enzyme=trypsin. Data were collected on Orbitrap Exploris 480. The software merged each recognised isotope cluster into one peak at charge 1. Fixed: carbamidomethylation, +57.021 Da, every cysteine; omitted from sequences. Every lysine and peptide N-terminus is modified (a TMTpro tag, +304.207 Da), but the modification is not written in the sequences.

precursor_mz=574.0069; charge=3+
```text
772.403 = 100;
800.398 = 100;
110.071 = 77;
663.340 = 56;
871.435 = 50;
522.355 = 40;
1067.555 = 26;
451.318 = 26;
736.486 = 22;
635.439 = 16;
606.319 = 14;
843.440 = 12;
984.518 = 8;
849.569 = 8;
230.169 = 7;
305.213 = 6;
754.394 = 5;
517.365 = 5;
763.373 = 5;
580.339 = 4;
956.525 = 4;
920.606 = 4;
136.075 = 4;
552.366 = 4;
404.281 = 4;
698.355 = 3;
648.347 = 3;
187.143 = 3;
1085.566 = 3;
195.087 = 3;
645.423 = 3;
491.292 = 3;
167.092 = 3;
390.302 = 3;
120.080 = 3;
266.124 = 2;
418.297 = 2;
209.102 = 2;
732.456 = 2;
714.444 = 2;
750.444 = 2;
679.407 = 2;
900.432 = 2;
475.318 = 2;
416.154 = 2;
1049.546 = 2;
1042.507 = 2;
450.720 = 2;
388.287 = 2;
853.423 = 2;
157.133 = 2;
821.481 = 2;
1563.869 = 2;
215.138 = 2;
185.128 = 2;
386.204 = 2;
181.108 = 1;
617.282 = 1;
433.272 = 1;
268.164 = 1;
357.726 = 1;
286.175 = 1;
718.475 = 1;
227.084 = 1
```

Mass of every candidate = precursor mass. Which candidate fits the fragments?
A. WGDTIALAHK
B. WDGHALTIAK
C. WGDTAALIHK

WDGHALTIAK, choice B.

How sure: 0.99
Explained peaks:
772.40 → a4
800.40 → b4
110.07 → Imm-H
663.34 → b3
871.44 → b5
522.36 → y2
1067.56 → b7-H2O
451.32 → y1
736.49 → y4
635.44 → y3
606.32 → b2
843.44 → a5
984.52 → b6
849.57 → y5
305.21 → whole tag
956.53 → a6
920.61 → y6
187.14 → int(LT-CO)
1085.57 → b7
195.09 → int(GH)
491.29 → b1
167.09 → int(GH-CO)
266.12 → int(GHA)
209.10 → int(HA)
853.42 → b5-H2O
157.13 → int(AL-CO)
215.14 → int(LT)
185.13 → int(AL)
181.11 → int(HA-CO)
268.16 → int(ALT-H2O)
286.18 → int(ALT)
718.48 → y4-H2O